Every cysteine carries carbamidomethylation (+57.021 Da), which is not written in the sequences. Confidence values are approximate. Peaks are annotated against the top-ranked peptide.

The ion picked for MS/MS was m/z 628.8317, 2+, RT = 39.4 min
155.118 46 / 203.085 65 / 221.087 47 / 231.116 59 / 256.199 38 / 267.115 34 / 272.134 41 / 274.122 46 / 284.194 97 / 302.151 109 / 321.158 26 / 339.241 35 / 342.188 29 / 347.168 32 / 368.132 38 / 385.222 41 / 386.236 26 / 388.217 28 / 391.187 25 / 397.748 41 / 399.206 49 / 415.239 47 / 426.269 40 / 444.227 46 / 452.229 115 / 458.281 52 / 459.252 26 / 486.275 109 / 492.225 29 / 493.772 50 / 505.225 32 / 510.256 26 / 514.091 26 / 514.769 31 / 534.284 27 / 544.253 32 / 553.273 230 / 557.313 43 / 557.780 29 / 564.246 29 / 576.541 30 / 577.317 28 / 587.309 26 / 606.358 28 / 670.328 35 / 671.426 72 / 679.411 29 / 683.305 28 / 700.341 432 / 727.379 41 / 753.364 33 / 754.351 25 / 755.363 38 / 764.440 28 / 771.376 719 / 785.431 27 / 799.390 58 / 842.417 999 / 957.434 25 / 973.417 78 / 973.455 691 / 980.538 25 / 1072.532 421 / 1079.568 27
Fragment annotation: 452.23 -> y3; 553.27 -> y4; 700.34 -> y5; 771.38 -> y6; 842.42 -> y7; 973.46 -> y8; 1072.53 -> y9; 284.19 -> b3; 415.24 -> b4; 486.28 -> b5; 557.31 -> b6; 321.16 -> y2-NH3; 753.36 -> y6-H2O; 754.35 -> y6-NH3; 256.20 -> a3; 458.28 -> a5; 203.09 -> internal-MA; 231.12 -> internal-VM; 274.12 -> internal-MAA; 302.15 -> internal-VMA
Putative peptide: ALVMAAFTNYR (90%)
Modified residues: none
Elemental formula: C57H89N15O15S
Error: +8.4 ppm
Share of listed intensity explained: 74%
Backbone bonds with an ion: 7 of 10
Protein match: Outer membrane protein assembly factor BamD (comL, Q57C87)
Protein positions: 86-96
Species: Brucella abortus

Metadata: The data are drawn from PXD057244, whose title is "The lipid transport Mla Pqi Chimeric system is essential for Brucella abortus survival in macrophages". Sample source (organism): Brucella abortus. Recorded for this sample: material: cell lysate; extract: Strep-tag affinity pull-down of MpcA (MagStrep XT beads). Protease for the digest: trypsin. Spectra were acquired on timsTOF Pro.